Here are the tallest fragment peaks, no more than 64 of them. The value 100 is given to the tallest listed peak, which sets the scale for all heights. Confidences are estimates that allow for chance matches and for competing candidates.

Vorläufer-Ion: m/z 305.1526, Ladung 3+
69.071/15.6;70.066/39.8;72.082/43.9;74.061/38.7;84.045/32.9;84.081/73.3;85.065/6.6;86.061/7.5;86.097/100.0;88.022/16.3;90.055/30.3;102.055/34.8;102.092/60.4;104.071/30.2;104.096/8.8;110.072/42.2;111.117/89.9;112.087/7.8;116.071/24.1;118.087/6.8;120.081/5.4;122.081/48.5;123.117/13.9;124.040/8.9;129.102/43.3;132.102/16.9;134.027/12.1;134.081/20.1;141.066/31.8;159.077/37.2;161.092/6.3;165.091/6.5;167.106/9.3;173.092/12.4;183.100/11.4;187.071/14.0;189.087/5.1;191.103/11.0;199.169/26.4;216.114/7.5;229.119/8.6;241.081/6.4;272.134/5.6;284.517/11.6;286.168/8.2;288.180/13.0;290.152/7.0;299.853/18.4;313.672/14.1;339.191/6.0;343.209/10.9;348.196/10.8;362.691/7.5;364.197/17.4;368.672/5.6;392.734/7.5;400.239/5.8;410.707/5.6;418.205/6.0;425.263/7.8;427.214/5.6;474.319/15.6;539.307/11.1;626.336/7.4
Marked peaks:
y1 +L 132.102
y3 +HR 425.263
y4 +N 539.307
y5 +S 626.336
y5^2 313.672
y6^2 +T 364.197
b2 +GE 187.071
a2 159.077
immonium T 74.061
immonium E-H2O 84.045
immonium L/I 86.097
immonium E 102.055
immonium H 110.072
immonium R-NH3 112.087
Assignment: GETSNHRL
How sure: strong, 90%
Modified residues: none
Calculated monoisotopic mass: 912.4413 Da
Precursor mass error: -5.9 ppm
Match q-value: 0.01
From protein: Protein KRI1 homolog (KRI1, Q8N9T8)
Organism: Homo sapiens
Neutral mass: 912.436 Da
Stretches of unproven order: G1-E2, H6-R7

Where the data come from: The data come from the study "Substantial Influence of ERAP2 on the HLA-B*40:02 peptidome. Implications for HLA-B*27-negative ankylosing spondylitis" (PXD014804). Source species: Homo sapiens. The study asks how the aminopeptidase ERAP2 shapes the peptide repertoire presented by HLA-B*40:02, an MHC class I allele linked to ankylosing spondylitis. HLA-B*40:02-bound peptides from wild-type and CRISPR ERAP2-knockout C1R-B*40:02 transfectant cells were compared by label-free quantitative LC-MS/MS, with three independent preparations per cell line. Sample details: strain: HMy2.C1R transfected with HLA-B*40:02; material: B lymphoblastoid cells; extract: HLA class I-bound peptides (W6/32 immunoaffinity, acid elution). No protease step here; the peptides were measured undigested. Instrument: Q Exactive (fragmentation by HCD).